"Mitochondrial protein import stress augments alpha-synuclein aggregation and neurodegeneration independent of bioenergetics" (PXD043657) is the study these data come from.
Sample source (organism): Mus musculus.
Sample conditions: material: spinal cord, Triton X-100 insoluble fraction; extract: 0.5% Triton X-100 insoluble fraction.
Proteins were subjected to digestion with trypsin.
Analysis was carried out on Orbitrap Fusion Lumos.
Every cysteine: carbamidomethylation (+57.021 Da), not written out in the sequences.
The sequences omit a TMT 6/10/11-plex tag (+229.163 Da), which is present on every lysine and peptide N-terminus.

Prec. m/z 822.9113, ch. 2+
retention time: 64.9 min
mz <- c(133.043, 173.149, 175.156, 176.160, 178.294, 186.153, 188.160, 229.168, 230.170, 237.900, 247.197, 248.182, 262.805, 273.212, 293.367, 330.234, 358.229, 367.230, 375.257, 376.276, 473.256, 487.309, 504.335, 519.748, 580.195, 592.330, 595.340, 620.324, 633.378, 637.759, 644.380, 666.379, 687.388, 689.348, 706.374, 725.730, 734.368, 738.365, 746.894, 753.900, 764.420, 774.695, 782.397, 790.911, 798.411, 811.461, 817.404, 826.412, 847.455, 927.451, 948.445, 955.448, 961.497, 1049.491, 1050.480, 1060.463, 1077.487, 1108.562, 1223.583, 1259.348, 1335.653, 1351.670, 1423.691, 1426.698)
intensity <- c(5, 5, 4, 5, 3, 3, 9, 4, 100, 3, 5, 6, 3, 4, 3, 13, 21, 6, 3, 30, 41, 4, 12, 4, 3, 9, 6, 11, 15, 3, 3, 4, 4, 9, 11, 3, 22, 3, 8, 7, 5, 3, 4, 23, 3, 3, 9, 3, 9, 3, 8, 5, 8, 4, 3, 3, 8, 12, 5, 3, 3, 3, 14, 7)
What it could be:
  QDFNM[+15.9949]MEQK: strong
Molecular formula: C64[13C]8H115N15[15N]2O22S2 | Monoisotopic mass: 1643.8053 Da | Mass error: +1.7 ppm | Matched intensity: 65% | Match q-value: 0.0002 | Protein match: Alpha-adducin (Add1, Q9QYC0) | Organism: Mus musculus | Measured neutral mass: 1643.808 Da
What each peak is: 230.170 whole tag, 330.234 a1, 358.229 b1, 376.276 y1, 473.256 b2, 487.309 y2-NH3, 504.335 y2, 592.330 a3, 620.324 b3, 633.378 y3, 706.374 a4, 734.368 b4, 764.420 y4, 790.911 p-CH4SO++, 817.404 b5-CH4SO, 847.455 y5-CH4SO, 948.445 b6-CH4SO, 961.497 y6-CH4SO, 1077.487 b7-CH4SO, 1108.562 y7-CH4SO
Apparently also in the isolation window: HLDACETM[+15.9949]GNATAICSDK (3+, m/z 823.40): 595.340 b3, 666.379 b4, 738.365 y4, 826.412 b5, 955.448 b6